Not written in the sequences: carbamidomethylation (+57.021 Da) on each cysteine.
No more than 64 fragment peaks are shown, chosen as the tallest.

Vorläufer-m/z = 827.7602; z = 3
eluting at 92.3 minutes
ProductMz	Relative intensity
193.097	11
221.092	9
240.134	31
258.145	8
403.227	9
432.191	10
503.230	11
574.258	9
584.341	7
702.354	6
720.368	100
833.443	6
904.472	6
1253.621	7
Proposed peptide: GSIINVSSTAGLQGYEALPGYNAAK
Estimated confidence: fairly high
Alternative assignments: none
Modified residues: none
Formula: C109H173N29O37
Error: +1.6 ppm
Cleavages seen: 7 of 24
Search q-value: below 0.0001
Observed mass: 2480.259 Da
Annotation:
720.368: y7
240.134: b3-H2O
193.097: int GY-CO
432.191: int PGYN
574.258: int PGYNAA
403.227: y4
221.092: int GY
258.145: b3
584.341: b6
1253.621: y12
904.472: y9
833.443: y8

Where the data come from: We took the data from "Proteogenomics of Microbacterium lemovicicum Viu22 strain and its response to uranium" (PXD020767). The sample is from Microbacterium sp. LEw-1055. Experimental condition: strain: Viu22. The peptides result from digestion with trypsin. Note that the instrument was Q Exactive HF.